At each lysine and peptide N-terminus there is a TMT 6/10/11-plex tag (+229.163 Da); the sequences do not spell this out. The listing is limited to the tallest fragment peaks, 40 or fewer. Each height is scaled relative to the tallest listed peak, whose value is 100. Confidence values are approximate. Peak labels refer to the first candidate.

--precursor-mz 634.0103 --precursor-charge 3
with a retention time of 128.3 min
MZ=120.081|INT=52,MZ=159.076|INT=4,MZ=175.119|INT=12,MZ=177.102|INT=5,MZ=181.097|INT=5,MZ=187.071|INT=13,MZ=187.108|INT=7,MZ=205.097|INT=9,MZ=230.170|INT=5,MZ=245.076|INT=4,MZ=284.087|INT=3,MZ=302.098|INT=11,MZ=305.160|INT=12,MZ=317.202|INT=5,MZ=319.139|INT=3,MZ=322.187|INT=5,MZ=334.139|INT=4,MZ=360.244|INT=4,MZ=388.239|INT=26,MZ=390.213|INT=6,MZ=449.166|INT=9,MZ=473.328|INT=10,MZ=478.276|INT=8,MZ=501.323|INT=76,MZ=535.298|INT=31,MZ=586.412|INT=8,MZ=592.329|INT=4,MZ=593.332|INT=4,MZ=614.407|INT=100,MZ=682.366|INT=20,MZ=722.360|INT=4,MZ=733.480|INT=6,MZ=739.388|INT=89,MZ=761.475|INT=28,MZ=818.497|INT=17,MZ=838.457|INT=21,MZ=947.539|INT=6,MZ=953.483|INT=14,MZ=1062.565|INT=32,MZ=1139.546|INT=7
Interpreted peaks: 175.119 (y1 +R), 322.187 (y2 +F), 478.276 (y4 +GV), 535.298 (y5 +G), 682.366 (y6 +F), 739.388 (y7 +G), 838.457 (y8 +V), 953.483 (y9 +D), 1139.546 (y11 +GE), 317.202 (b1 +S), 388.239 (b2 +A), 501.323 (b3 +L), 614.407 (b4 +L), 761.475 (b5 +F), 818.497 (b6 +G), 947.539 (b7 +E), 1062.565 (b8 +D), 305.160 (y2-NH3), 722.360 (y7-NH3), 360.244 (a2), 473.328 (a3), 586.412 (a4), 733.480 (a5), 159.076 (int GE-CO), 177.102 (int FG-CO), 187.071 (int GE), 205.097 (int FG), 245.076 (int ED), 284.087 (int GED-H2O), 302.098 (int GED), 319.139 (int GFGG), 334.139 (int FGE), 449.166 (int FGED), 120.081 (immonium F), 230.170 (intact tag)
Best hit: SALLFGEDVGFGGVFR
Estimated probability: 0.99
Molecular formula: C86[13C]4H135N20[15N]O24
Intensity explained: 96%
Cleavages seen: 14 of 15
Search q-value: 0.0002
Observed mass: 1899.009 Da
Residues whose order the peaks leave open: G13-V14

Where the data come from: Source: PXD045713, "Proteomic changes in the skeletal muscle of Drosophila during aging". organism=Drosophila melanogaster. Recorded for this sample: run type: fraction series; strain: w1118; material: thorax (skeletal muscle), male; mixed conditions: age 1 week and 8 weeks; fraction: 8. Proteolysis was carried out with trypsin. The measurements used Orbitrap Fusion as the mass spectrometer and HCD for fragmentation.